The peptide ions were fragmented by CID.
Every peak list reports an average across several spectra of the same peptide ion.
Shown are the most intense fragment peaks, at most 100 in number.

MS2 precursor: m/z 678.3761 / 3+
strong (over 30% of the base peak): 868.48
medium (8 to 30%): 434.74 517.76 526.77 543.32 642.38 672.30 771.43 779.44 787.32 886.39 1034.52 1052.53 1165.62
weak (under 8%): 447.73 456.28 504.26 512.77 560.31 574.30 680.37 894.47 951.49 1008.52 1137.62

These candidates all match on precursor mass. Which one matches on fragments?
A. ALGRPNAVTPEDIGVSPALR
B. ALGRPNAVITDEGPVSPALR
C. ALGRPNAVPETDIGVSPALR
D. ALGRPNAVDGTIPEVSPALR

Answer: D (ALGRPNAVDGTIPEVSPALR).

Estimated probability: 99%
Interpreted peaks: y4 456.28; y5 543.32; y6 642.38; y7 771.43; y8 868.48; y8(2+) 434.74; b7 680.37; b8 779.44; b9 894.47; b9(2+) 447.73; b10 951.49; b11 1052.53; b11(2+) 526.77; b12 1165.62; b11-H2O 1034.52; b11-H2O(2+) 517.76; b12-H2O(2+) 574.30; a12 1137.62